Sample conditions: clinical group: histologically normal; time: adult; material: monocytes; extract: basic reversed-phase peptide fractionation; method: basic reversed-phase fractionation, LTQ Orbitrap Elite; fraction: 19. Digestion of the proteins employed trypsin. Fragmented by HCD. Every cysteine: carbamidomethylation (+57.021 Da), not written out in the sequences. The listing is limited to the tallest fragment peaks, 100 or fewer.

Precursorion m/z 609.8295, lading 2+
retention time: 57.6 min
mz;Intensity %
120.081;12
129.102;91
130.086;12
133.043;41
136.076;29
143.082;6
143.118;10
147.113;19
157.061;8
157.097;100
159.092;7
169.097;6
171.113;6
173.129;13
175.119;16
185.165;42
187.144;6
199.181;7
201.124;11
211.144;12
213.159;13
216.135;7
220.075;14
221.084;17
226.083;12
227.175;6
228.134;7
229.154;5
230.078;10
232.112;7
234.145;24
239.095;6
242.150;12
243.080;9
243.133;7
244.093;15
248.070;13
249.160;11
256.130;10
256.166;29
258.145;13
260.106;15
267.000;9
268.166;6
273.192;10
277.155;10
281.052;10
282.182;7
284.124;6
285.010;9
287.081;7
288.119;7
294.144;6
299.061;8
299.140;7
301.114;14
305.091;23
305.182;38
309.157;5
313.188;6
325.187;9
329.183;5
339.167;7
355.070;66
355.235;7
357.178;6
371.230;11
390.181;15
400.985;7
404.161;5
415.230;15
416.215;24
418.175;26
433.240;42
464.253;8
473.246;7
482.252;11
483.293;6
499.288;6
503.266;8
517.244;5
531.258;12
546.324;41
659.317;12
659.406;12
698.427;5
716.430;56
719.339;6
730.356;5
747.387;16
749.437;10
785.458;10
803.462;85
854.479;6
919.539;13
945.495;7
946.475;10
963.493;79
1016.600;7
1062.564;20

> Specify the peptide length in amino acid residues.
Residues: 11.

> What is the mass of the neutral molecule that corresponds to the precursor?
First m/z − 1.00728, then × 2: 1217.644 Da.

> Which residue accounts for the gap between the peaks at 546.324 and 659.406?
Gap of 113.082 observed, consistent with residue mass 113.084 for leucine or isoleucine (L/I).

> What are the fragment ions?
b(1) 157.097
a(1) 129.102
y(8) 803.462
y(9) 963.493
y(7) 716.430
y(4) 433.240
y(5) 546.324
imm. C(cam) 133.043
y(3) 305.182
b(2) 256.166
int. CSGL 418.175
y(2) 234.145
y(4)-NH3 416.215
int. CSG 305.091
y(10) 1062.564
y(1) 147.113
int. VC 260.106
y(4)-H2O 415.230
int. CS-CO 220.075
int. CS 248.070
int. SGL 258.145
int. LQ 242.150
y(1)-NH3 130.086
y(6) 659.406
y(9)++ 482.252
int. SGLL 371.230
y(9)-NH3 946.475
y(8)-H2O 785.458
int. GL-CO 143.118
int. CSG-H2O 287.081
int. LL-CO 199.181
int. VC-CO 232.112
y(2)-H2O 216.135
y(9)-H2O++ 473.246
int. LLQ 355.235
int. GL 171.113
int. LQA 313.188
int. LL 227.175
y(7)-H2O 698.427
int. VCSG 404.161

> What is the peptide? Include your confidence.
{"(carb)-LVCSGLLQASK": 0.99}